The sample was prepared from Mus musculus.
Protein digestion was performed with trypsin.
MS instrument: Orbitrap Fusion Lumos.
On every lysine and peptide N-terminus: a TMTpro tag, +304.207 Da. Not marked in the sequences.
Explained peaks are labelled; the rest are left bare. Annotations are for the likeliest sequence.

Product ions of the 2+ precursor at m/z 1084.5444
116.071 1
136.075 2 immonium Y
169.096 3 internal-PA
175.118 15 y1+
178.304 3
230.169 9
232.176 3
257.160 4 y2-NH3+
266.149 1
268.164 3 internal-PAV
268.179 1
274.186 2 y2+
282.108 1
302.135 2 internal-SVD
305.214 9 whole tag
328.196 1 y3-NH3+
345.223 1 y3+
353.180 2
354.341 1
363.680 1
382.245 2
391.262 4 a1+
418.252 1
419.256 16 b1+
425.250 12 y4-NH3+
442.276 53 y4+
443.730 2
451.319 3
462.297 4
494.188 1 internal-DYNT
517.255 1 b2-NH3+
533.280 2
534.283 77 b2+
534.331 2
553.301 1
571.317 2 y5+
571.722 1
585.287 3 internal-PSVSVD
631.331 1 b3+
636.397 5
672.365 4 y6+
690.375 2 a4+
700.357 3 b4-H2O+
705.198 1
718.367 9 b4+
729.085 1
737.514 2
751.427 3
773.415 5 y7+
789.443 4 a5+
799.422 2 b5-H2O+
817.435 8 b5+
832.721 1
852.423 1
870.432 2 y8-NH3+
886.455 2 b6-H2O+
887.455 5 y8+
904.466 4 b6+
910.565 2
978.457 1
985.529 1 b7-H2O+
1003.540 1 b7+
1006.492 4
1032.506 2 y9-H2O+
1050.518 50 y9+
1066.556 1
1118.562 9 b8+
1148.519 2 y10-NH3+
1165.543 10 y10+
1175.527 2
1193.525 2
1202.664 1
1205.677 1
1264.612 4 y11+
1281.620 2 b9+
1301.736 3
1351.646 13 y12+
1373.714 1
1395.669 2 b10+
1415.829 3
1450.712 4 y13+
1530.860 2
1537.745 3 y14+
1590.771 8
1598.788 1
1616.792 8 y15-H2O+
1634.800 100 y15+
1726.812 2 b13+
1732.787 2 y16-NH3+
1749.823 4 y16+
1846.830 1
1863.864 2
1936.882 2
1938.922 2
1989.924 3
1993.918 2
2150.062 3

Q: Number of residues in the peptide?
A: 17 amino acid residues.

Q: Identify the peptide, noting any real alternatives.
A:
1. NDPSVSVDYNTTEPAVR | 99%

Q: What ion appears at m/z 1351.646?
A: The peak at m/z 1351.646 comes from y12+, that is, the last 12 residues (SVDYNTTEPAVR), charge 1+.